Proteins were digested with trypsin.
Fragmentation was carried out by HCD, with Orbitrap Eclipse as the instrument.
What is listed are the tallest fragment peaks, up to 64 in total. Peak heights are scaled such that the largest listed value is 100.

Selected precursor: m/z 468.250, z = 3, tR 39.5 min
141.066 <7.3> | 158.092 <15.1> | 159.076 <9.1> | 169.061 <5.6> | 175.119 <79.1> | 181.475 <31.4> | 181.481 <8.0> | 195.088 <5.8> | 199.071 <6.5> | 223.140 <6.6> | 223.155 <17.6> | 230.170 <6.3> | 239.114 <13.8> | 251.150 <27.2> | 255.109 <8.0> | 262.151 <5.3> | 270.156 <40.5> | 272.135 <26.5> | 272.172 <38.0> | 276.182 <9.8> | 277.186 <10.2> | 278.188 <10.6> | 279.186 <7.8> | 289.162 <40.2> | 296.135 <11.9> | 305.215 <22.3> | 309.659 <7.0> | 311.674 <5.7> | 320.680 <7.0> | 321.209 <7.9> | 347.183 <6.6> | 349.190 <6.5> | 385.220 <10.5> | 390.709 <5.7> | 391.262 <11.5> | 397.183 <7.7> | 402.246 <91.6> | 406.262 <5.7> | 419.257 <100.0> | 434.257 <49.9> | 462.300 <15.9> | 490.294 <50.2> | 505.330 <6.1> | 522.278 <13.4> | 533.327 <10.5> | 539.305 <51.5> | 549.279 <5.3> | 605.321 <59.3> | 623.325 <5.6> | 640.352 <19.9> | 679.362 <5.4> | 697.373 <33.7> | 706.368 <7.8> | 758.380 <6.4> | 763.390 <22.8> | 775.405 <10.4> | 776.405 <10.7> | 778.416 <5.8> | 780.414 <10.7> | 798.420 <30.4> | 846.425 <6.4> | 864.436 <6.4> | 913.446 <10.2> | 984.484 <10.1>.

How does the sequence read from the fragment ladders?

The 3+ precursor ion, m/z 468.250, has neutral mass 1401.728 Da.

y ladder from the C-terminus, baseline water + proton = 19.018:
y1 175.119: +156.101 = R
y2 289.162: +114.043 = N
y3 402.246: +113.084 = L/I
y4 539.305: +137.059 = H
y5 640.352: +101.047 = T
y6 697.373: +57.021 = G
y7 798.420: +101.047 = T
y8 913.446: +115.026 = D
y9 984.484: +71.038 = A
The last y ion falls 418.25 short of MH+, which corresponds to N with the terminal +304.21

b-ion series, N-terminus onward, starting at 1.007 (a proton):
b1 419.257: +418.250 = N with the terminal +304.21
b2 490.294: +71.037 = A
b3 605.321: +115.027 = D
b4 706.368: +101.047 = T
b5 763.390: +57.022 = G
b6 864.436: +101.046 = T

The peptide in the match is (+304.21)-NADTGTHLNR, at 1401.729 Da by calculation. Telling L from I takes more than these masses.

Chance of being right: 99%
Peak identities:
141.07: internal TG-H2O
158.09: y1-NH3
159.08: internal TG
175.12: y1
223.16: internal HL-CO
239.11: internal TH
251.15: internal HL
270.16: y4^2
272.14: y2-NH3
289.16: y2
296.14: internal GTH
305.22: whole tag
311.67: y5-H2O^2
320.68: y5^2
349.19: y6^2
385.22: y3-NH3
390.71: y7-H2O^2
391.26: a1
397.18: internal TGTH
402.25: y3
419.26: b1
462.30: a2
490.29: b2
522.28: y4-NH3
539.31: y4
549.28: b8-NH3^2
605.32: b3
623.33: y5-NH3
640.35: y5
679.36: y6-H2O
697.37: y6
706.37: b4
763.39: b5
780.41: y7-H2O
798.42: y7
846.43: b6-H2O
864.44: b6
913.45: y8
984.48: y9